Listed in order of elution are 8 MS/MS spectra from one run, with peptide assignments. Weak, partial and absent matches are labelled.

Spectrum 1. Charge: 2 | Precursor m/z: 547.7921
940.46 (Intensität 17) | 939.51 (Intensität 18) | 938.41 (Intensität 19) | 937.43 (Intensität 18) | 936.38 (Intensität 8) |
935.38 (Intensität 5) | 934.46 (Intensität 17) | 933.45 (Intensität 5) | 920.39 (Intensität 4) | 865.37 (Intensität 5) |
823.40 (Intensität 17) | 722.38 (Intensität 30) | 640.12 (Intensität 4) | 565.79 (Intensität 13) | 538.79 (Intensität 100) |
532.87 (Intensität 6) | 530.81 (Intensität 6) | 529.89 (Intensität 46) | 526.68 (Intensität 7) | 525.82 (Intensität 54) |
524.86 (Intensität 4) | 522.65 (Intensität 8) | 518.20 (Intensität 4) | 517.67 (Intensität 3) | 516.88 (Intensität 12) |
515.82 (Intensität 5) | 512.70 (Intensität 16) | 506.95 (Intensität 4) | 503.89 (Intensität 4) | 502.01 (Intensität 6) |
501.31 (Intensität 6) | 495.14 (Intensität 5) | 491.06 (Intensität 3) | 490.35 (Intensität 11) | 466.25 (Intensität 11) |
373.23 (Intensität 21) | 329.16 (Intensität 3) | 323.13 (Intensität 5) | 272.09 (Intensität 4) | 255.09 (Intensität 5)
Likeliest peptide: (tmtpro)-SSNETPR
Probability correct: 99%
Molecular formula: C38[13C]7H76N12[15N]2O17
Monoisotopic mass: 1093.5688 Da
Cleavages seen: 3 of 6
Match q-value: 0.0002
Residues the ladder does not order: S1-E4
Peaks accounted for:
- 538.79: parent-H2O(2+)
- 722.38: b4
- 373.23: y3
- 823.40: b5
- 255.09: y2-NH3
- 272.09: y2
- 920.39: b6

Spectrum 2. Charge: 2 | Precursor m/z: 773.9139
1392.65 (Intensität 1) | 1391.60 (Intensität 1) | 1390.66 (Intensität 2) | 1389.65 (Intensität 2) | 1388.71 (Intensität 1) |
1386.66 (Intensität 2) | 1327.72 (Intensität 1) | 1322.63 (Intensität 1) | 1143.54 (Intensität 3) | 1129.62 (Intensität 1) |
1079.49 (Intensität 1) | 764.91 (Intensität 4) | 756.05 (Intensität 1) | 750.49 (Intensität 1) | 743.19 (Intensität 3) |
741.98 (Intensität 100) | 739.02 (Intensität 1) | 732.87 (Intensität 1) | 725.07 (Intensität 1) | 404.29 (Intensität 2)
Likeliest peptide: (tmtpro)-VTM(ox)GSYGIGVSR
Probability correct: 60%
Peaks accounted for:
- 764.91: parent-H2O(2+)
- 1143.54: y11
- 1129.62: b8

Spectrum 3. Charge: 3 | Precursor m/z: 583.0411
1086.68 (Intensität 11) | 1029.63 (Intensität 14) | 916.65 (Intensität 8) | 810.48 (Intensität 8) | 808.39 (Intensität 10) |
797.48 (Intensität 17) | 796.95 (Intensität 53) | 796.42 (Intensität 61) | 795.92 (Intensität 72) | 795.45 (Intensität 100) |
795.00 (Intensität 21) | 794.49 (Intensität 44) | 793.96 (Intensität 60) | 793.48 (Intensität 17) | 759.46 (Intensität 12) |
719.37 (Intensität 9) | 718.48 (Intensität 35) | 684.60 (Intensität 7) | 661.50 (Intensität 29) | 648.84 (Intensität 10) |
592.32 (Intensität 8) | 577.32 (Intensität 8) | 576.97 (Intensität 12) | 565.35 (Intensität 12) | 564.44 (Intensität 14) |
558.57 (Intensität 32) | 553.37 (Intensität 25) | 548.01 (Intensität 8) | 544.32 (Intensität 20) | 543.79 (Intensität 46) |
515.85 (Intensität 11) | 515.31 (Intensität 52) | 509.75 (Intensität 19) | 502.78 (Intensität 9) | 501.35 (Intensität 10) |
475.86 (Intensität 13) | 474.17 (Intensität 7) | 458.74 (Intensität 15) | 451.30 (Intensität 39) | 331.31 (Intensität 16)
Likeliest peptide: (tmtpro)-RPSLSAIGPLK(tmtpro)
Probability correct: 99%
Molecular formula: C67[13C]14H141N17[15N]4O20
Monoisotopic mass: 1746.1013 Da
Cleavages seen: 5 of 10
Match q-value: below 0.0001
Residues the ladder does not order: R1-A6
Peaks accounted for:
- 515.31: b7(2+)
- 543.79: b8(2+)
- 451.30: y1
- 718.48: y4
- 661.50: y3
- 331.31: y3(2+)
- 458.74: b6(2+)
- 564.44: y2
- 1029.63: b7
- 1086.68: b8
- 648.84: b10(2+)
- 719.37: y4 iso1
- 577.32: parent-H2O(3+)
- 592.32: b9(2+)
- 916.65: b6

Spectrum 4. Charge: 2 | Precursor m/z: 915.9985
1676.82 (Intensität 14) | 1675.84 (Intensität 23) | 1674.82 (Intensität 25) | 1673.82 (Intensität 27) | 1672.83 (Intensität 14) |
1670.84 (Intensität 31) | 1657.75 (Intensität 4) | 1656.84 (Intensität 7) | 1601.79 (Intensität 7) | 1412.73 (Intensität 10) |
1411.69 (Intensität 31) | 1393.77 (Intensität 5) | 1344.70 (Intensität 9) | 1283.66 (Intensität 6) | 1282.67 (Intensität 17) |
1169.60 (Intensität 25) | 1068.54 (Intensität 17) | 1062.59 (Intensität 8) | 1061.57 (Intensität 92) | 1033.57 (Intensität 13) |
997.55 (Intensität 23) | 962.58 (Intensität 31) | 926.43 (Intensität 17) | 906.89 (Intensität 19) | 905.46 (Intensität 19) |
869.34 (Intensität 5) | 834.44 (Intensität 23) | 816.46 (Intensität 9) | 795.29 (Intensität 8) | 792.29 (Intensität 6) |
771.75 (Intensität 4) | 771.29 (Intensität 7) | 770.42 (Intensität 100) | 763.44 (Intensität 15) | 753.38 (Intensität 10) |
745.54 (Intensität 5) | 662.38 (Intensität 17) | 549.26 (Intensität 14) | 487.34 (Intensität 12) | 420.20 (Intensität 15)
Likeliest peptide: (tmtpro)-DELTAAGVPGELAQR
Probability correct: 99%
Molecular formula: C72[13C]7H132N20[15N]2O27
Monoisotopic mass: 1829.9808 Da
Cleavages seen: 10 of 14
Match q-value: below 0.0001
Residues the ladder does not order: P9-E11, L12-Q14
Peaks accounted for:
- 770.42: y7
- 1061.57: b8
- 1411.69: y14
- 962.58: b7
- 1169.60: y12
- 997.55: y10
- 834.44: b5
- 905.46: b6
- 906.89: parent-H2O(2+)
- 1068.54: y11
- 1282.67: y13
- 926.43: y9
- 662.38: b3
- 763.44: b4
- 420.20: b1
- 549.26: b2
- 1033.57: a8
- 487.34: y4
- 753.38: y7-NH3
- 1412.73: y14 iso1
- 816.46: b5-H2O
- 1344.70: b11
- 1062.59: b8 iso1
- 771.29: y7 iso1
- 1656.84: b14
- 1283.66: y13 iso1
- 1393.77: y14-H2O
- 869.34: y8
- 745.54: b4-H2O
- 1657.75: b14 iso1

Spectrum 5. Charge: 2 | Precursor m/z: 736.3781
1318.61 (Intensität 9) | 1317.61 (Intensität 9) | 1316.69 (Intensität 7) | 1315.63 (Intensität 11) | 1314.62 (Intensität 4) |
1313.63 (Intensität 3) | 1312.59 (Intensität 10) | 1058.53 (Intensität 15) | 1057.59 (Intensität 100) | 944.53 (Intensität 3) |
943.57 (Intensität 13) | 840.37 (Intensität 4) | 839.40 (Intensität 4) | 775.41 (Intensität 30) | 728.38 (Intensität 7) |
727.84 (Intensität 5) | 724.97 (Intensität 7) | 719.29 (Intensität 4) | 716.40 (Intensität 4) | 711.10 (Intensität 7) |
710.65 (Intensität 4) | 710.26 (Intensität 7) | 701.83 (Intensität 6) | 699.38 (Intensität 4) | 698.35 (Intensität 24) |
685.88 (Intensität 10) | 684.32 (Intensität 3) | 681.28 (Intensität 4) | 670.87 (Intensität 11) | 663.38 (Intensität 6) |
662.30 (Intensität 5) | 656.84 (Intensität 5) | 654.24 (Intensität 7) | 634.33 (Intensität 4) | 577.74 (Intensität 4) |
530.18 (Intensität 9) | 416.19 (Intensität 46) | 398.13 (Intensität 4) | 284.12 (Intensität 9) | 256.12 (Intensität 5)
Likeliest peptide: (tmtpro)-YELEWSGQR
Probability correct: 90%
Molecular formula: C60[13C]7H99N15[15N]2O20
Monoisotopic mass: 1470.7428 Da
Cleavages seen: 2 of 8
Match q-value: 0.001
Residues the ladder does not order: Y1-L3, W5-R9
Peaks accounted for:
- 710.26: b3
- 839.40: b4

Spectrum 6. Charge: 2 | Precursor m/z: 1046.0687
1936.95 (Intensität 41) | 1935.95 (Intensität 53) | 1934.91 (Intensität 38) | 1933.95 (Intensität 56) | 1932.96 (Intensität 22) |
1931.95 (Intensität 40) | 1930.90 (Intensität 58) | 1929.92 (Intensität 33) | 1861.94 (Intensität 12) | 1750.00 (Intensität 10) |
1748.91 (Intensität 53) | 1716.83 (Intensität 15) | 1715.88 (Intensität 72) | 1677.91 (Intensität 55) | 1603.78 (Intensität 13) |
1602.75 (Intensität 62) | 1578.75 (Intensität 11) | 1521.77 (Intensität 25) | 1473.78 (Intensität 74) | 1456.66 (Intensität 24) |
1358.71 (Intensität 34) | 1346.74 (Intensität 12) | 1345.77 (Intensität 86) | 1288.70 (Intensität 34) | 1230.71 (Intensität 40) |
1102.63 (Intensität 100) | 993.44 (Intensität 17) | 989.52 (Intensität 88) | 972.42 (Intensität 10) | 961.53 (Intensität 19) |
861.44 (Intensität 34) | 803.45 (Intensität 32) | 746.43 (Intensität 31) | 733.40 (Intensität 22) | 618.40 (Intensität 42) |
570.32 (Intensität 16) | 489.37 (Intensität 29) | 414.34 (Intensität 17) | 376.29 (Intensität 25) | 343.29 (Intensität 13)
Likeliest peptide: (tmtpro)-ALEQGWLQQYGVAPAR
Probability correct: 99%
Molecular formula: C89[13C]7H148N24[15N]2O26
Monoisotopic mass: 2090.1234 Da
Cleavages seen: 11 of 15
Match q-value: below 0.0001
Residues the ladder does not order: W6-Q8, P14-R16
Peaks accounted for:
- 1102.63: y10 or b7
- 989.52: y9 or b6
- 1345.77: y12
- 1473.78: y13
- 1715.88: y15
- 1602.75: y14
- 1677.91: b12
- 1748.91: b13
- 618.40: b3
- 1230.71: b8
- 1358.71: b9
- 861.44: y8
- 1288.70: y11
- 803.45: b5
- 746.43: b4
- 489.37: b2
- 1521.77: b10
- 376.29: b1
- 1456.66: y13-NH3
- 733.40: y7
- 961.53: a6
- 414.34: y4
- 570.32: y6
- 1716.83: y15 iso1
- 1603.78: y14 iso1
- 343.29: y3
- 1346.74: y12 iso1
- 1578.75: b11
- 972.42: b6-NH3 or y9-NH3
- 1750.00: b13 iso1

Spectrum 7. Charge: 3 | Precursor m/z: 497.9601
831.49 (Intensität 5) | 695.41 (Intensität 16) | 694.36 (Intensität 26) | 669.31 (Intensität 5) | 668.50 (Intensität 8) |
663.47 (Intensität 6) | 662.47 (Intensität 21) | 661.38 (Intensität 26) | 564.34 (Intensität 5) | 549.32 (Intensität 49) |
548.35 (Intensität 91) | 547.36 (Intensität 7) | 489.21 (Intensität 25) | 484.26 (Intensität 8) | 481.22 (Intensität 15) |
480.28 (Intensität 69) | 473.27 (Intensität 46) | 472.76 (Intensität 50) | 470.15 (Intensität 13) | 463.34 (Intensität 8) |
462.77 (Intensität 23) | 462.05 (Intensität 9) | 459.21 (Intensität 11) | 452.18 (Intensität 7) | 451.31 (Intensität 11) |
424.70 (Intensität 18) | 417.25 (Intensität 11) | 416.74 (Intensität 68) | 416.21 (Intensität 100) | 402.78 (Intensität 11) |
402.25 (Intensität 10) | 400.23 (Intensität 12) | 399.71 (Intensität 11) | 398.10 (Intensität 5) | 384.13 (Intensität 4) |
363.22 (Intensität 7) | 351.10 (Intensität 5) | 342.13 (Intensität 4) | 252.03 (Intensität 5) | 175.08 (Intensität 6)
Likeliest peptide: (tmtpro)-ELFHLPYLR
Probability correct: 99%
Molecular formula: C66[13C]7H111N15[15N]2O16
Monoisotopic mass: 1490.8570 Da
Cleavages seen: 6 of 8
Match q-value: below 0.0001
Residues the ladder does not order: E1-L2, Y7-L8
Peaks accounted for:
- 416.21: b4(2+)
- 548.35: y4
- 472.76: b5(2+)
- 661.38: y5
- 694.36: b3
- 400.23: y6(2+)
- 451.31: y3
- 547.36: b2
- 175.08: y1
- 831.49: b4

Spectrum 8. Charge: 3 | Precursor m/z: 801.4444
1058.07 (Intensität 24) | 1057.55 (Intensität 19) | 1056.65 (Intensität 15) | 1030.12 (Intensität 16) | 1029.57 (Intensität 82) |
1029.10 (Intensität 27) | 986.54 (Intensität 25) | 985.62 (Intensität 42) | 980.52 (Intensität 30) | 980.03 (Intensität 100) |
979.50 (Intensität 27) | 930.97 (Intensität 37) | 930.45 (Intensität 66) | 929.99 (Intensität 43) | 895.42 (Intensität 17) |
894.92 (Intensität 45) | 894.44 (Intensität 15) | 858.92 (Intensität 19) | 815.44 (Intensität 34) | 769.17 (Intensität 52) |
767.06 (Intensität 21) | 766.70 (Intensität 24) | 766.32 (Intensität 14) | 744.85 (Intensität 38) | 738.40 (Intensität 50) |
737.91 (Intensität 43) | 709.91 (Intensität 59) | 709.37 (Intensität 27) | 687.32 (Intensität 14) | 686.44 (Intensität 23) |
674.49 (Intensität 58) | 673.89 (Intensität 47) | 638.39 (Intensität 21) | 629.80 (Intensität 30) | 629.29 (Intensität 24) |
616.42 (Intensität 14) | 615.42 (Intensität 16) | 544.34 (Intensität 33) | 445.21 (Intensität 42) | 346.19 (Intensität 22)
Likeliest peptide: (tmtpro)-LVETAEQSLAAGIEAAVVGNR
Probability correct: 90%
Molecular formula: C97[13C]7H177N27[15N]2O35
Monoisotopic mass: 2401.3137 Da
Cleavages seen: 11 of 20
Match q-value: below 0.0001
Residues the ladder does not order: L1-L9, N20-R21
Peaks accounted for:
- 980.03: b17(2+)
- 1029.57: b18(2+)
- 930.45: b16(2+)
- 738.40: b12(2+)
- 673.89: b10(2+)
- 894.92: b15(2+)
- 445.21: y4
- 985.62: y10
- 815.44: y8
- 544.34: y5
- 709.37: b11(2+)
- 986.54: y10 iso1
- 1058.07: b19(2+)
- 686.44: y7
- 346.19: y3
- 638.39: b9(2+)
- 858.92: b14(2+)
- 615.42: y6
- 1056.65: y11

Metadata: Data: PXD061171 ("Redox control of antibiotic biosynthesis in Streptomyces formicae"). The material is from Streptomyces formicae. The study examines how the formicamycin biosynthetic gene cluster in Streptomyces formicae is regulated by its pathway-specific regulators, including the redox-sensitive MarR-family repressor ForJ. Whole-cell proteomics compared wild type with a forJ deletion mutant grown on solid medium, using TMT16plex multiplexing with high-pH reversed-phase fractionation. Conditions of this sample: material: whole-cell biomass; medium: SFM agar; time: 5 days growth. The protease used was trypsin. Spectra were recorded on Orbitrap Eclipse using CID fragmentation. Fragment m/z values are accurate only to about 0.5.